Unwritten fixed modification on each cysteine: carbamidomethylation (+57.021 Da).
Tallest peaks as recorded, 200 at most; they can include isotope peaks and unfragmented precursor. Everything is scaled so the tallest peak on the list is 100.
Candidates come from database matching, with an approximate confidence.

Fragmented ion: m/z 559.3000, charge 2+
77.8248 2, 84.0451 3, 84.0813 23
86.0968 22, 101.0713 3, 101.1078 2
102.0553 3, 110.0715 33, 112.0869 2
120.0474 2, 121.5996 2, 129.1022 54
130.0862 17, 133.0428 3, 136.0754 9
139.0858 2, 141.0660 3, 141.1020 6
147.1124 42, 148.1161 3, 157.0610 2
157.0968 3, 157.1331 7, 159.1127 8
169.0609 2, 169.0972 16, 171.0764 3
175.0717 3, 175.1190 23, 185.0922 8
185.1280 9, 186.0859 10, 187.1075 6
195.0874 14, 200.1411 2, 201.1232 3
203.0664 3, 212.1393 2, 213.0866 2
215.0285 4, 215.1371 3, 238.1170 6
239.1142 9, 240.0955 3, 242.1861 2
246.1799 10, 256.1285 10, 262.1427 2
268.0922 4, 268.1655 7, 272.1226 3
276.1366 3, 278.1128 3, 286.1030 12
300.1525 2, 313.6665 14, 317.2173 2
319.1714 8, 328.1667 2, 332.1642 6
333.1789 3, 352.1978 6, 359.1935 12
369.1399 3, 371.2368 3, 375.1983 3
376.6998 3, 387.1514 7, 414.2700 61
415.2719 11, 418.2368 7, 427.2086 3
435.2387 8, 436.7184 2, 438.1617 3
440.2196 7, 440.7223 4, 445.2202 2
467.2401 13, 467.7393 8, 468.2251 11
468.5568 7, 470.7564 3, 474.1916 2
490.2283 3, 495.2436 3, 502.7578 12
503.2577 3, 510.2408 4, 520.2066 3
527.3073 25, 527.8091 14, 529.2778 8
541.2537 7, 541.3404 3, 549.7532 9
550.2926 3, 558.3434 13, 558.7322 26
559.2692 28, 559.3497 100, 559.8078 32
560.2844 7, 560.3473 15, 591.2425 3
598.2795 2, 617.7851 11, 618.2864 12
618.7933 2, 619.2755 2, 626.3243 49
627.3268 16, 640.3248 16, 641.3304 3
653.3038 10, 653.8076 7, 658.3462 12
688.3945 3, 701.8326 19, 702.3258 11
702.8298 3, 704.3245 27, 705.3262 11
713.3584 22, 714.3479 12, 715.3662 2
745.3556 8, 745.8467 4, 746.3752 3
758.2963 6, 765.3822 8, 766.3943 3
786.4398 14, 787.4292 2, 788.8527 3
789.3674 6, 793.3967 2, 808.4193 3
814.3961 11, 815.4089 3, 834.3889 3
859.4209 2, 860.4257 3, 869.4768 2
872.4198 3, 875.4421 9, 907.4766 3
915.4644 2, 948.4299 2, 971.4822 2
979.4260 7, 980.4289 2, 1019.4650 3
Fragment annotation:
  147.1124 y1 +K
  246.1799 y2 +V
  317.2173 y3 +A
  414.2700 y4 +P
  658.3462 y6 +ED
  786.4398 y7 +K
  467.2401 y8²⁺ +M[Oxidation]
  502.7578 y9²⁺ +A
  185.1280 b2 +LA
  332.1642 b3 +M[Oxidation]
  704.3245 b6 +KED
  872.4198 b8 +PA
  436.7184 b8²⁺
  971.4822 b9 +V
  129.1022 y1-H2O
  130.0862 y1-NH3
  640.3248 y6-H2O
  869.4768 y8-CH4SO
  915.4644 y8-H2O
  435.2387 y8-CH4SO²⁺
  470.7564 y9-CH4SO²⁺
  268.1655 b3-CH4SO
  808.4193 b8-CH4SO
  157.1331 a2
  550.2926 parent-H2O²⁺
  520.2066 int. M[Oxidation]KED
  84.0451 imm(E-H2O)
  84.0813 imm(K-NH3)
  86.0968 imm(L/I)
  101.1078 imm(K)
  102.0553 imm(E)
  148.1161 y1 13C
  415.2719 y4 13C
  467.7393 y8²⁺ 13C
  503.2577 y9²⁺ 13C
  641.3304 y6-H2O 13C
  705.3262 b6 13C
Peptide call: LAM[Oxidation]KEDPAVK
Estimated confidence: secure, 99%
Mods: oxidation on M3
Monoisotopic mass: 1116.5849 Da
Matched intensity: 32%
Backbone bonds with an ion: 8 of 9
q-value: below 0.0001
Protein: Uncharacterized protein (A0A7M7HIQ2)
Protein positions: 205-214
Neutral mass: 1116.585 Da

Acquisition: The sample comes from Nasonia vitripennis. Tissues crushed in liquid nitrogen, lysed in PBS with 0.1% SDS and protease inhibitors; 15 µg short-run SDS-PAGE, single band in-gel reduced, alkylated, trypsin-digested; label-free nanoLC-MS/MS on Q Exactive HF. Proteins were digested with trypsin. These spectra were measured on Q Exactive HF.